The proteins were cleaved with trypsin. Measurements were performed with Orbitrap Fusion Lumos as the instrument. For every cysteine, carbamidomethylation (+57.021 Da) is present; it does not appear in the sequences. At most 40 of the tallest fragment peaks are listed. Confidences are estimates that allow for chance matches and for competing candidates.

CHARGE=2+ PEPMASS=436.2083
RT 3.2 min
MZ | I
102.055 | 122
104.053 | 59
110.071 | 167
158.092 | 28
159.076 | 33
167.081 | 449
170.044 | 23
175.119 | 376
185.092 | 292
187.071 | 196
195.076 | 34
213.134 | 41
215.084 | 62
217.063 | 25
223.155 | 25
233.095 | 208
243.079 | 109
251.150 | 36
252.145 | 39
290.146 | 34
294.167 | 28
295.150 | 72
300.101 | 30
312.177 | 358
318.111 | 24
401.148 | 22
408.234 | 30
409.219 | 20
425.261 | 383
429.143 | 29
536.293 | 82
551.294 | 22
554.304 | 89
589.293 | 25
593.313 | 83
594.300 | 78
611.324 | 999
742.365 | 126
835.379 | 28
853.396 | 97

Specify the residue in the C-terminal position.
Arginine (R)

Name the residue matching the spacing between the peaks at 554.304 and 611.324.
The distance between the peaks is 57.020, which fits the residue mass of glycine (G), 57.021.

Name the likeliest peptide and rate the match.
EMGEIHR (confident)

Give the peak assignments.
102.06 a1, 104.05 immonium M, 110.07 immonium H, 158.09 y1-NH3, 159.08 internal GE-CO, 175.12 y1, 187.07 internal GE, 223.16 internal IH-CO, 233.10 a2, 243.08 b2-H2O, 251.15 internal IH, 294.17 y2-H2O, 295.15 y2-NH3, 300.10 b3-H2O, 312.18 y2, 318.11 b3, 408.23 y3-NH3, 425.26 y3, 429.14 b4-H2O, 536.29 y4-H2O, 554.30 y4, 593.31 y5-H2O, 594.30 y5-NH3, 611.32 y5, 742.37 y6

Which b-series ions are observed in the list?
b3.

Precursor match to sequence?
The theoretical value, m/z 436.2082, yields a relative error of +0.3 ppm.

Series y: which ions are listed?
y1, y2, y3, y4, y5 and y6.

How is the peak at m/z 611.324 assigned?
The identity of the m/z 611.324 peak is y5: the last 5 residues (GEIHR), charge 1+.